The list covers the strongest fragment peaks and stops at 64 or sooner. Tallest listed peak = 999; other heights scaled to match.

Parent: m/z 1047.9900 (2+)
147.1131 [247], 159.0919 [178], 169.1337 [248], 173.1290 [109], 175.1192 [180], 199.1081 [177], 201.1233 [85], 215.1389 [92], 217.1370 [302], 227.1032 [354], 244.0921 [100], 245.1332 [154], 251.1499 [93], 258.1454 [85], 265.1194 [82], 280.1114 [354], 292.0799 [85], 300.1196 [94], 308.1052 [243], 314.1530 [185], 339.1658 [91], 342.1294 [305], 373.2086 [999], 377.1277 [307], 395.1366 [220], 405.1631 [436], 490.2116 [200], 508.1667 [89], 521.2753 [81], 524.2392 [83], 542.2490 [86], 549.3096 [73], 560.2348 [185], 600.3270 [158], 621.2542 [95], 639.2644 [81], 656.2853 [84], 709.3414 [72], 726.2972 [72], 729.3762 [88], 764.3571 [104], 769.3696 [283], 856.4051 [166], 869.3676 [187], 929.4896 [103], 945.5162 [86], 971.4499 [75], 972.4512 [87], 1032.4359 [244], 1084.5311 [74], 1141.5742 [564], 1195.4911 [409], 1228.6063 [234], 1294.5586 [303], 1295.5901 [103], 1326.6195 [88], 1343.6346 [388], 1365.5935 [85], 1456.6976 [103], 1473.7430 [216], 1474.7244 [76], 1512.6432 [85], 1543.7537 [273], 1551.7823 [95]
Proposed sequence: LMC(cam)FSIDSPDSLENIPEK (99%)
Elemental formula: C90H143N21O32S2
Precursor error: +0.2 ppm
Share of listed intensity explained: 42%
Measured neutral mass: 2093.965 Da
Residues the ladder does not order: L1-M2, P9-D10, S11-L12, E13-I15, P16-E17
Assigned peaks: [(147.1131, "y1"), (373.2086, "y3"), (729.3762, "y6"), (929.4896, "y8"), (1141.5742, "y10"), (1228.6063, "y11"), (1343.6346, "y12"), (1543.7537, "y14"), (245.1332, "b2"), (405.1631, "b3"), (639.2644, "b5"), (258.1454, "y2-H2O"), (1326.6195, "y12-NH3"), (621.2542, "b5-H2O"), (217.1370, "a2"), (300.1196, "internal DSP"), (377.1277, "internal C(cam)FS-H2O"), (395.1366, "internal C(cam)FS"), (542.2490, "internal PDSLE"), (656.2853, "internal PDSLEN")]

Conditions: Sample source (organism): Homo sapiens. Precursors were fragmented using HCD.